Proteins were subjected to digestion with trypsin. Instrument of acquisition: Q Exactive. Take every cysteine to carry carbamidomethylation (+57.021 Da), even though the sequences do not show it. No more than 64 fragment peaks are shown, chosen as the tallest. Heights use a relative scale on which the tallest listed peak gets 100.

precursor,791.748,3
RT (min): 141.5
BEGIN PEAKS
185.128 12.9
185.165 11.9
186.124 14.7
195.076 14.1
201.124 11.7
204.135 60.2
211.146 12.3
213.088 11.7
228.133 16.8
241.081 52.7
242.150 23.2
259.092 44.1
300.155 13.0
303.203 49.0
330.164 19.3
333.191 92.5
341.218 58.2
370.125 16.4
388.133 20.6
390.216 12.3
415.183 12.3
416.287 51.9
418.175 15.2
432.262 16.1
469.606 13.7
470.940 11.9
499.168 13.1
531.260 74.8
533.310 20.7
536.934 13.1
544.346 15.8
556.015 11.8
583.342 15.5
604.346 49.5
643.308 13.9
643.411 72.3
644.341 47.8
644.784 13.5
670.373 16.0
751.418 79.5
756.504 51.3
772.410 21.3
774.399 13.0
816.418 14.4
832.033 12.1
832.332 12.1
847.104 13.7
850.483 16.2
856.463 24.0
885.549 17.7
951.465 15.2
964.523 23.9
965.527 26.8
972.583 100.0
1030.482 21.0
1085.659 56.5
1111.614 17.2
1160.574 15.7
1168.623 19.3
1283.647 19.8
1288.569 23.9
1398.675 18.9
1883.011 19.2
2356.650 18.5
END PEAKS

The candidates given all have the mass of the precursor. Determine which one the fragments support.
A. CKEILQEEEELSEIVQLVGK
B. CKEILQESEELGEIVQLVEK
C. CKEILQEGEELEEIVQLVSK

Answer: A
Count of matched b and y ions: 16 for A, 4 for B and 4 for C.

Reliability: near certain
Peak assignments:
204.135 y_2
303.203 y_3
416.287 y_4
544.346 y_5
643.411 y_6
756.504 y_7
885.549 y_8
972.583 y_9
1085.659 y_10
418.175 b_3
531.260 b_4
644.341 b_5
772.410 b_6
1030.482 b_8
1288.569 b_10
644.784 b_10^2+
186.124 y_2-H2O
330.164 ELS internal
341.218 IVQ internal
370.125 EEE-H2O internal
388.133 EEE internal